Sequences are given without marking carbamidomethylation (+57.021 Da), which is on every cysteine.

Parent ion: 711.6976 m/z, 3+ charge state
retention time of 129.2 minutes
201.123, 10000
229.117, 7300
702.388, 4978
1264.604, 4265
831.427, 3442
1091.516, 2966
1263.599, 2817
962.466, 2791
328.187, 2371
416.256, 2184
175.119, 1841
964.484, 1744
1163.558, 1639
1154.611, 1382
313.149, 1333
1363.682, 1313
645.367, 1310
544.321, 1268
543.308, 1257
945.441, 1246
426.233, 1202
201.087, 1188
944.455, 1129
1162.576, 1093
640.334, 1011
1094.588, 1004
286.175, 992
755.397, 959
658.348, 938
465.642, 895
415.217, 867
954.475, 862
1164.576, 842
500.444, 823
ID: DLVSATALVTAEMEGTQQLR
Reliability: 99%
Could also be: none found
Modifications: none
Chemical formula: C89H153N25O33S
Calculated monoisotopic mass: 2132.0783 Da
Mass error: -3.4 ppm
Intensity explained: 77%
Backbone bonds with an ion: 13 of 19
Species: Cricetulus griseus
Measured neutral mass: 2132.071 Da
Order not shown by the fragments: D1-L2, A5-A7, L8-V9, T10-A11, Q18-L19
Identified fragments: y1 +R (175.119), y3 +QL (416.256), y4 +Q (544.321), y5 +T (645.367), y6 +G (702.388), y7 +E (831.427), y8 +M (962.466), y9 +E (1091.516), y11 +TA (1263.599), b2 +DL (229.117), b3 +V (328.187), b4 +S (415.217), b7 +ATA (658.348), y8-H2O (944.455), y8-NH3 (945.441), b7-H2O (640.334), a2 (201.123), internal AE (201.087), internal TAL (286.175), y11 13C (1264.604)

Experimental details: Sample from Cricetulus griseus. The sample: strain: CHO-K1 (monoclonal antibody producing); material: cells; medium: SFM-II; treatment: temperature shift to 31 °C. Protease for the digest: trypsin. The instrument in this experiment was Orbitrap Eclipse; ions were fragmented by HCD.